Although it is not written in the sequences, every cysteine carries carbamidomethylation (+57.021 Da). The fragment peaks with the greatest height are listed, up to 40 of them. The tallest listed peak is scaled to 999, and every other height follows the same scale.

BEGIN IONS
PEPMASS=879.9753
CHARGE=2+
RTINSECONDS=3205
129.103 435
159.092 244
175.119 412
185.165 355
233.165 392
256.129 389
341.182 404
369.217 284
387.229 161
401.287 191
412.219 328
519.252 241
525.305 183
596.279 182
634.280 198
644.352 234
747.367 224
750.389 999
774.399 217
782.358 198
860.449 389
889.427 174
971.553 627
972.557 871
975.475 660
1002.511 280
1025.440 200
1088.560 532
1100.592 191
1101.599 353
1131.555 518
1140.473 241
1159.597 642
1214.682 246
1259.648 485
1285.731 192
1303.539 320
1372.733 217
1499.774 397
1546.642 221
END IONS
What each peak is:
mz,ion
175.119,y1 +R
401.287,y3 +LL
774.399,y6 +EED
889.427,y7 +D
1002.511,y8 +L
1131.555,y9 +E
1259.648,y10 +K
1372.733,y11 +L
387.229,b4
256.129,b3-H2O
369.217,b4-H2O
What it could be:
1) ATTLLKELDEEDLLR (prob. 99%)
Modified residues: none | Formula: C76H131N19O28 | Error: -2.9 ppm | Bonds covered: 8 of 14 | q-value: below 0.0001 | Protein's organism: Frankia alni | Precursor neutral mass: 1757.936 Da
Probably mixed in: IVGWYDNEWGYSNR/2 at m/z 879.90, with y5 596.279, y6 782.358, y8 1025.440, y9 1140.473, y10 1303.539, y12 1546.642

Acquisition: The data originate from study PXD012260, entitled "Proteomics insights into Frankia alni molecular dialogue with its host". Species: Frankia alni ACN14a. The sample: strain: ACN14a. Proteolytic enzyme: trypsin. Recorded on Q Exactive.